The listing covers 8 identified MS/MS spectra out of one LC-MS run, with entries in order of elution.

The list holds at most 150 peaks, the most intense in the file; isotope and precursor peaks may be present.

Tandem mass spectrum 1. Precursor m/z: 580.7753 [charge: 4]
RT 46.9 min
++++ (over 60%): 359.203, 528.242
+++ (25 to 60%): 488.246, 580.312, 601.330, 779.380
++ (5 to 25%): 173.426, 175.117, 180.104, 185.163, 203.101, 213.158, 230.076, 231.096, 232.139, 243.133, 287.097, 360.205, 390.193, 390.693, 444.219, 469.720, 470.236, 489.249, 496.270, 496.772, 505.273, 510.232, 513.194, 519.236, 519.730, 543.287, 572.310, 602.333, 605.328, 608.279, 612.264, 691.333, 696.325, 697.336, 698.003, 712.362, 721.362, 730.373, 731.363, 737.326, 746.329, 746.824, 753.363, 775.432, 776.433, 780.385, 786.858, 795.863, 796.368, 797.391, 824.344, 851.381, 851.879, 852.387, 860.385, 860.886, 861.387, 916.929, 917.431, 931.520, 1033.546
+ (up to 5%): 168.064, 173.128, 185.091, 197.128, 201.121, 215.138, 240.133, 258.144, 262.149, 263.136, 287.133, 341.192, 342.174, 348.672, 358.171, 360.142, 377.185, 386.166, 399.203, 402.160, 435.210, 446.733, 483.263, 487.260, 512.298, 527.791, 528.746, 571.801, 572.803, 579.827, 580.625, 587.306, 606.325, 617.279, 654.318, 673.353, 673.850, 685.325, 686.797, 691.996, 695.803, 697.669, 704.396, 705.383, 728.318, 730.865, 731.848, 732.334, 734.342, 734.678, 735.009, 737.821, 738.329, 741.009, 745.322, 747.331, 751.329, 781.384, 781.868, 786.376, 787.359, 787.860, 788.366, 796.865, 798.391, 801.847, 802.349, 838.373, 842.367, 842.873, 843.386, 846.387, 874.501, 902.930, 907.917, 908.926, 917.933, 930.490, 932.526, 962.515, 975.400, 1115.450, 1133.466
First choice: TEEKENEDGTKETVEIEPSR
Confidence: very high
Alternatives: n/a
Formula: C94H154N26O42
Precursor neutral mass: 2319.072 Da
Peaks accounted for: y(1) 175.12, y(3)++ 180.10, a(2) 203.10, b(2) 231.10, y(2) 262.15, y(3)-H2O 341.19, y(3)-NH3 342.17, y(3) 359.20, b(3) 360.14, y(3) isotope 360.21, y(4)-H2O 470.24, y(4) 488.25, y(4) isotope 489.25, y(5) 601.33, y(5) isotope 602.33, b(5) 617.28, y(17)+++ 654.32, y(12)++ 673.35, y(12)++ isotope 673.85, b(12)-H2O++ 686.80, b(12)++ 695.80, y(18)+++ 697.34, y(18)+++ isotope 697.67, y(6)-H2O 712.36, y(6) 730.37, y(13)++ 730.87, b(13)-H2O++ 737.33, b(13)-H2O++ isotope 737.82, b(13)-H2O++ 2nd isotope 738.33, b(13)++ 746.33, b(13)++ isotope 746.82, b(13)++ 2nd isotope 747.33, y(14)-H2O++ 786.38, b(14)-H2O++ 786.86, b(14)-H2O++ isotope 787.36, b(14)-H2O++ 2nd isotope 787.86, b(14)-H2O++ 3rd isotope 788.37, b(14)++ 795.86, b(14)++ isotope 796.37, b(14)++ 2nd isotope 796.87, b(7)-H2O 842.37, b(15)-H2O++ 851.38, b(15)-H2O++ isotope 851.88, b(15)-H2O++ 2nd isotope 852.39, b(15)++ 860.39, b(15)++ isotope 860.89, b(15)++ 2nd isotope 861.39, b(16)-H2O++ 907.92, b(16)++ 916.93, b(16)++ isotope 917.43, b(16)++ 2nd isotope 917.93, y(8) 930.49, b(8) 975.40, b(10)-H2O 1115.45, b(10) 1133.47

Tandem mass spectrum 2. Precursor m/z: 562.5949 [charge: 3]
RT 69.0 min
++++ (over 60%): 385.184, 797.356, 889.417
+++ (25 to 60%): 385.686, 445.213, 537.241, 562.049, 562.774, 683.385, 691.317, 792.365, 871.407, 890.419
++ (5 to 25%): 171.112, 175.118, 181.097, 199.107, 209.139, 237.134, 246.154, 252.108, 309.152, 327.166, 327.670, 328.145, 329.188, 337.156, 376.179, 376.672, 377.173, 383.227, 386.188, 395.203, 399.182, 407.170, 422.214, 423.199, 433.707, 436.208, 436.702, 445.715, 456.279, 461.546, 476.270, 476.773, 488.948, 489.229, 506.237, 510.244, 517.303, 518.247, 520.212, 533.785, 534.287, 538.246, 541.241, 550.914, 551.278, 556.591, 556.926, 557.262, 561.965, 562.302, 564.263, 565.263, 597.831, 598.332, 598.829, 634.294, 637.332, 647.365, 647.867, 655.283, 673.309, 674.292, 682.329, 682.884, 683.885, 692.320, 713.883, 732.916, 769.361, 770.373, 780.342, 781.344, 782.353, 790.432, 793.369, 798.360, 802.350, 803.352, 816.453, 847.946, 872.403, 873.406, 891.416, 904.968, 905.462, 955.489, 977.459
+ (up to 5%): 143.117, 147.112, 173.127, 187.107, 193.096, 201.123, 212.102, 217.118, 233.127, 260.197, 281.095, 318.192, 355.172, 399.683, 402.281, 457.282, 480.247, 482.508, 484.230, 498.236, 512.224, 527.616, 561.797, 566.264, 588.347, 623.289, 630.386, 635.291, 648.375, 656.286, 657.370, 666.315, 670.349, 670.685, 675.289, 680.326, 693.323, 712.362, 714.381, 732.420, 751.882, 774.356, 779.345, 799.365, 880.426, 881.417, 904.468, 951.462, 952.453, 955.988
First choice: DGLHNPYPTQGVC[+58.0055]AR
Confidence: high
Alternatives: n/a
Precursor neutral mass: 1684.763 Da
Peaks accounted for: int(GL-CO) 143.12, int(GL) 171.11, y(1) 175.12, int(PT-H2O) 181.10, int(PT) 199.11, b(4)++ 212.10, y(2) 246.15, int(HN) 252.11, int(PTQ) 327.17, a(4) 395.20, b(7)++ 399.18, b(7)++ isotope 399.68, y(3) 407.17, int(GLHN) 422.21, b(4) 423.20, y(8)-H2O++ 436.21, y(8)-NH3++ 436.70, y(8)++ 445.21, y(8)++ isotope 445.72, b(9)-H2O++ 489.23, b(9)++ 498.24, y(4) 506.24, int(HNPY) 512.22, b(5)-NH3 520.21, b(5) 537.24, b(5) isotope 538.25, precursor-H2O+++ 556.59, precursor-H2O+++ isotope 556.93, precursor-H2O+++ 2nd isotope 557.26, y(11)-H2O++ 623.29, b(6) 634.29, b(6) isotope 635.29, y(6)-NH3 674.29, y(6)-NH3 isotope 675.29, y(6) 691.32, y(6) isotope 692.32, y(6) 2nd isotope 693.32, a(7) 769.36, y(7)-H2O 774.36, b(7)-H2O 779.35, y(7) 792.37, y(7) isotope 793.37, b(7) 797.36, b(7) isotope 798.36, b(7) 2nd isotope 799.37, y(8)-H2O 871.41, y(8)-H2O isotope 872.40, y(8)-H2O 2nd isotope 873.41, y(8) 889.42, y(8) isotope 890.42, y(8) 2nd isotope 891.42

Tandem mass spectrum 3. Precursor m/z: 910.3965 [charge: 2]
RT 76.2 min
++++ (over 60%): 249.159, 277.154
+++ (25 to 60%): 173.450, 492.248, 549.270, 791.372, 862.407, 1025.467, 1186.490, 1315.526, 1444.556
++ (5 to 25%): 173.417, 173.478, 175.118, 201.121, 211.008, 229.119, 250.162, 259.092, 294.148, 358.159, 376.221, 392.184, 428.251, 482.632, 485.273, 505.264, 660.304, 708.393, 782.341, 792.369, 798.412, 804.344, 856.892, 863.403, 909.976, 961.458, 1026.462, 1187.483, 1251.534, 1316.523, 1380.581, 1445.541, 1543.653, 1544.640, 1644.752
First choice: LYVEEC[+58.0055]YANQGPTM[+15.9949]K
Confidence: high
Alternatives: n/a
Precursor neutral mass: 1818.778 Da
Peaks accounted for: int(VE-CO) 201.12, int(VE) 229.12, a(2) 249.16, a(2) isotope 250.16, int(EE) 259.09, b(2) 277.15, y(2) 294.15, int(VEE) 358.16, b(3) 376.22, int(YVE) 392.18, y(4)-CH4SO 428.25, y(5)-CH4SO 485.27, y(4) 492.25, b(4) 505.26, y(5) 549.27, y(6)-NH3 660.30, y(7) 791.37, y(7) isotope 792.37, y(8)-CH4SO 798.41, y(8) 862.41, y(8) isotope 863.40, y(9) 1025.47, y(9) isotope 1026.46, y(10) 1186.49, y(10) isotope 1187.48, y(11)-CH4SO 1251.53, y(11) 1315.53, y(11) isotope 1316.52, y(12) 1444.56, y(13) 1543.65

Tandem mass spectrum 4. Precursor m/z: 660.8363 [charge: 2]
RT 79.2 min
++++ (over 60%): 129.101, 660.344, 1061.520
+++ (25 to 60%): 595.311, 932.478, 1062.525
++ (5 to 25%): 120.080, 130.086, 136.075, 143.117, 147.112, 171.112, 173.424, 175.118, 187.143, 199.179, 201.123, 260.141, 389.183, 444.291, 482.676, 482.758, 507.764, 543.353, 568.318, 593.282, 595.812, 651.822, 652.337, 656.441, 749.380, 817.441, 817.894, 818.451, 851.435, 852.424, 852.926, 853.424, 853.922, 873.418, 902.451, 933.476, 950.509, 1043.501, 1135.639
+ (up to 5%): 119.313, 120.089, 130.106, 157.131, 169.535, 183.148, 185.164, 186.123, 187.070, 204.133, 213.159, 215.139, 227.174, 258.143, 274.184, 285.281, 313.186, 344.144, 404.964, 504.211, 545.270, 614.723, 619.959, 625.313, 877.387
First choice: MKEDC[+58.0055]LVAVVR
Confidence: high
Alternatives: n/a
Precursor neutral mass: 1319.658 Da
Peaks accounted for: y(1) 175.12, b(2) 260.14, y(2) 274.18, b(3) 389.18, y(4) 444.29, b(4) 504.21, y(5) 543.35, y(10)++ 595.31, y(10)++ isotope 595.81, precursor-H2O++ 651.82, y(6) 656.44, y(8) 932.48, y(8) isotope 933.48, y(9)-H2O 1043.50, y(9) 1061.52, y(9) isotope 1062.53

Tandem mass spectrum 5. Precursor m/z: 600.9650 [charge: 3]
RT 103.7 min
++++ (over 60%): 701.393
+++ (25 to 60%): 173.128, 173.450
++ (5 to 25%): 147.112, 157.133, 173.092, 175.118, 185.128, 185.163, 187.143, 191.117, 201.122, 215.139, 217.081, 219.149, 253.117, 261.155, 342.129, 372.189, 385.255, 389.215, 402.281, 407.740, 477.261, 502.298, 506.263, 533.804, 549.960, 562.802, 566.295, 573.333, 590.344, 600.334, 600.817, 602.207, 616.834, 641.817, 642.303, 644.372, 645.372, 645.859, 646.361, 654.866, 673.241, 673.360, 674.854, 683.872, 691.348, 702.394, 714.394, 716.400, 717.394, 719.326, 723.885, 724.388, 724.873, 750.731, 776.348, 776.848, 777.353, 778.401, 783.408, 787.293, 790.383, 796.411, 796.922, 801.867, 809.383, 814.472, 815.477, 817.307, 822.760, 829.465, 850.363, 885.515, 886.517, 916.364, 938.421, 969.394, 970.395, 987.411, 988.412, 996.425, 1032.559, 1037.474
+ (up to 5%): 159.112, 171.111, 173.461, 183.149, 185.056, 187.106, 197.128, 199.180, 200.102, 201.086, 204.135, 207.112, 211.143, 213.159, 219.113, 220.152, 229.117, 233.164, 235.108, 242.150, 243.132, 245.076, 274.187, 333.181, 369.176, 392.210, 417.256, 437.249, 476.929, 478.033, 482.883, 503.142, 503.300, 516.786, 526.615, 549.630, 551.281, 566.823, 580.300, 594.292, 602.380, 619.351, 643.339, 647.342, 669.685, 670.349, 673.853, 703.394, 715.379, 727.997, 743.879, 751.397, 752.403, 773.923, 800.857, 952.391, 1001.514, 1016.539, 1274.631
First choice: SLNPDEC[+58.0055]VAIGAAIQGGK
Confidence: high
Alternatives: n/a
Precursor neutral mass: 1799.873 Da
Peaks accounted for: y(1) 147.11, a(2) 173.13, y(2)-NH3 187.11, int(GAA) 200.10, b(2) 201.12, y(2) 204.14, int(AIG) 242.15, y(3) 261.16, int(PDE) 342.13, y(4)-NH3 372.19, y(4) 389.22, y(9)++ 407.74, y(5) 502.30, int(PDEC[+58.0055]) 503.14, y(5) isotope 503.30, y(6) 573.33, int(PDEC[+58.0055]V) 602.21, y(7) 644.37, y(7) isotope 645.37, y(8) 701.39, y(8) isotope 702.39, y(8) 2nd isotope 703.39, y(9) 814.47, y(9) isotope 815.48, b(7) 817.31, y(10) 885.52, y(10) isotope 886.52, b(8) 916.36, b(9)-H2O 969.39, b(9)-H2O isotope 970.40, b(9) 987.41, b(9) isotope 988.41, y(13) 1274.63

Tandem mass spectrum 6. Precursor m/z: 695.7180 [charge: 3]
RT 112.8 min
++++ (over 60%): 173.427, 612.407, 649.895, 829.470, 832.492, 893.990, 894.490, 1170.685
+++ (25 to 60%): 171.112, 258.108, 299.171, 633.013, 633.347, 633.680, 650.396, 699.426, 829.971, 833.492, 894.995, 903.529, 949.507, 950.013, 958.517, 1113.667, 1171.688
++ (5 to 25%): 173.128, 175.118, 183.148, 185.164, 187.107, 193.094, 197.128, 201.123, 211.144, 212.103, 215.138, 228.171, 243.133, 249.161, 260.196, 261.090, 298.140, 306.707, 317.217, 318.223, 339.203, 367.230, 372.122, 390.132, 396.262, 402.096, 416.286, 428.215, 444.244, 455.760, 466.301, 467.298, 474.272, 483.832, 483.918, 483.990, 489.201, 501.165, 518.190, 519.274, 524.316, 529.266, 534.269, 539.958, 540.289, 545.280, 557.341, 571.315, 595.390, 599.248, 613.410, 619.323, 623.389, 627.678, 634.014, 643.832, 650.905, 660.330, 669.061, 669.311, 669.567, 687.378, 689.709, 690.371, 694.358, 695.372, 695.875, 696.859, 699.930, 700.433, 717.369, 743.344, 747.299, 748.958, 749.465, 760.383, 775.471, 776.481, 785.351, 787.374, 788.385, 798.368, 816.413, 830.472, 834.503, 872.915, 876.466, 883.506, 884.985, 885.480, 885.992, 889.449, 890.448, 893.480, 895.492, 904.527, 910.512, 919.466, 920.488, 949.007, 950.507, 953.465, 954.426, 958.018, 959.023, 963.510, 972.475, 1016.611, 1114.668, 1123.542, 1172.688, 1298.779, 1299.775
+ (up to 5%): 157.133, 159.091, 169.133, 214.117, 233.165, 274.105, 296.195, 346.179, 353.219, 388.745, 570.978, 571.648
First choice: GLQEC[+58.0055]VVKGPLAGYPVVGLK
Confidence: high
Alternatives: n/a
Precursor neutral mass: 2084.132 Da
Peaks accounted for: int(PV-CO) 169.13, b(2) 171.11, int(PL-CO) 183.15, int(PV) 197.13, int(PL) 211.14, int(VK) 228.17, int(QE) 258.11, y(2) 260.20, int(C[+58.0055]V) 261.09, int(PVV) 296.20, b(3) 299.17, y(6)++ 306.71, y(3) 317.22, y(3) isotope 318.22, int(GPLA) 339.20, int(PVVG) 353.22, int(EC[+58.0055]V-H2O) 372.12, int(EC[+58.0055]V) 390.13, int(KGPL) 396.26, y(4) 416.29, b(4) 428.22, int(PVVGL) 466.30, int(EC[+58.0055]VV) 489.20, int(QEC[+58.0055]V) 518.19, y(11)++ 557.34, y(6) 612.41, y(6) isotope 613.41, y(13)++ 649.90, y(13)++ isotope 650.40, precursor-H2O+++ 689.71, y(14)++ 699.43, y(14)++ isotope 699.93, y(14)++ 2nd isotope 700.43, y(15)++ 748.96, y(15)++ isotope 749.47, y(7) 775.47, y(7) isotope 776.48, y(16)++ 829.47, y(16)++ isotope 829.97, y(16)++ 2nd isotope 830.47, y(8) 832.49, y(8) isotope 833.49, y(8) 2nd isotope 834.50, y(17)++ 893.99, y(17)++ isotope 894.49, y(17)++ 2nd isotope 895.00, y(17)++ 3rd isotope 895.49, y(9) 903.53, y(9) isotope 904.53, y(18)-H2O++ 949.01, y(18)-NH3++ 949.51, y(18)-NH3++ isotope 950.01, y(18)-NH3++ 2nd isotope 950.51, y(18)++ 958.02, y(18)++ isotope 958.52, y(18)++ 2nd isotope 959.02, b(9) 972.48, y(10) 1016.61, y(11) 1113.67, y(11) isotope 1114.67, y(12) 1170.69, y(12) isotope 1171.69, y(12) 2nd isotope 1172.69, y(13) 1298.78, y(13) isotope 1299.78

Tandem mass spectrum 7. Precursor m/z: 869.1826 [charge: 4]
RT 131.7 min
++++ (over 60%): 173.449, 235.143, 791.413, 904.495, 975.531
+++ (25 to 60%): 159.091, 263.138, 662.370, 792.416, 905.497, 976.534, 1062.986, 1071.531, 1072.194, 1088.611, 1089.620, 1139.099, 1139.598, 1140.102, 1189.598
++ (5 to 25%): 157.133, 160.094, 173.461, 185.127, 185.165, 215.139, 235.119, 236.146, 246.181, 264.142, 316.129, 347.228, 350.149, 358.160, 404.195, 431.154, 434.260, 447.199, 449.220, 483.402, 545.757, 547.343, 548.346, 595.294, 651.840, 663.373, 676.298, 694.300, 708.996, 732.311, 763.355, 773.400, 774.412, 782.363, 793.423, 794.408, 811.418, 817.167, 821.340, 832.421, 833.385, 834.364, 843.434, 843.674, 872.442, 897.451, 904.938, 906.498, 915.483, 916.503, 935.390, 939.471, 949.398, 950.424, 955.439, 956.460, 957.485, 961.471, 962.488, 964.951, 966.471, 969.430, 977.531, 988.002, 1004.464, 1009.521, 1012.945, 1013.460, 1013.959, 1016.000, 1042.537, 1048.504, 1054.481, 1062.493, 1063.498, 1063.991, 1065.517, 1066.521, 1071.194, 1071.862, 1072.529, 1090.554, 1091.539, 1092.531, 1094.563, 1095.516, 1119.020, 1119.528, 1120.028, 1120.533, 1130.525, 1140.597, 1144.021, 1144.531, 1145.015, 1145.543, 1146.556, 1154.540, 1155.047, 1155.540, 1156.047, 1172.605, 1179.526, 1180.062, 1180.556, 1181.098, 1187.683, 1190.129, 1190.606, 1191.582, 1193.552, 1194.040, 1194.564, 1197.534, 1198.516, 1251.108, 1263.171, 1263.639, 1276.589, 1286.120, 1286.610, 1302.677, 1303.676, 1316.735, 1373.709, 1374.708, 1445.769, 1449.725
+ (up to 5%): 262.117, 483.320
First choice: VYWEDGAQFTPPHDKGVTEEVLAIEDLSTVK
Confidence: very high
Alternatives: n/a
Formula: C157H237N37O52
Precursor neutral mass: 3472.701 Da
Peaks accounted for: int(LA-CO) 157.13, imm(W) 159.09, imm(W) isotope 160.09, int(LA) 185.13, int(PH) 235.12, a(2) 235.14, a(2) isotope 236.15, y(2) 246.18, b(2) 263.14, b(2) isotope 264.14, int(WE) 316.13, y(3) 347.23, int(YW) 350.15, int(EEV) 358.16, int(WED) 431.15, y(4) 434.26, int(PPHD) 447.20, b(3) 449.22, y(5) 547.34, y(5) isotope 548.35, y(6) 662.37, y(6) isotope 663.37, y(7)-H2O 773.40, y(7) 791.41, y(7) isotope 792.42, y(7) 2nd isotope 793.42, b(7) 821.34, y(8) 904.50, y(8) isotope 905.50, y(8) 2nd isotope 906.50, b(8) 949.40, b(17)-H2O++ 955.44, y(9) 975.53, y(9) isotope 976.53, y(9) 2nd isotope 977.53, y(29)+++ 1071.19, y(29)+++ isotope 1071.53, y(29)+++ 2nd isotope 1071.86, y(29)+++ 3rd isotope 1072.19, y(10) 1088.61, y(10) isotope 1089.62, y(21)++ 1139.10, y(21)++ isotope 1139.60, y(21)++ 2nd isotope 1140.10, y(21)++ 3rd isotope 1140.60, b(20)++ 1144.02, b(20)++ isotope 1144.53, y(11) 1187.68, b(21)++ 1193.55, y(12) 1316.74, y(13) 1445.77

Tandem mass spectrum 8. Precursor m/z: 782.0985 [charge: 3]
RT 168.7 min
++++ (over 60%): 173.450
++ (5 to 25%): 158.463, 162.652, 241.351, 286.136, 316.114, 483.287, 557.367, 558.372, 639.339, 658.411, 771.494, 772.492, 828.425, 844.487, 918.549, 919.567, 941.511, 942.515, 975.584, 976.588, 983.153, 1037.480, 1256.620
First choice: FGGQDLPIIAEDLGFLTPTVLK
Confidence: high
Alternatives: n/a
Formula: C110H174N24O32
Precursor neutral mass: 2343.274 Da
Peaks accounted for: int(AED) 316.11, y(5) 557.37, y(5) isotope 558.37, y(6) 658.41, y(7) 771.49, y(7) isotope 772.49, b(8) 828.43, y(8) 918.55, b(9) 941.51, b(9) isotope 942.52, y(9) 975.58, y(9) isotope 976.59, b(12) 1256.62

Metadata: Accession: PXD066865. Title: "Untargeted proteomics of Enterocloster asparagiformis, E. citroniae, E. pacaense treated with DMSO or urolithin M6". Anaerobic cultures treated 4 h with 50 µM urolithin M6 or DMSO; cells pelleted, PBS-washed, sonicated in Tris/NaCl lysis buffer with protease inhibitors; soluble proteins analysed by untargeted LC-MS/MS on an Orbitrap Fusion. Experimental condition: material: cell lysate; treatment: vehicle (DMSO); time: 4 h. The digest was prepared with trypsin. The data come from Orbitrap Fusion.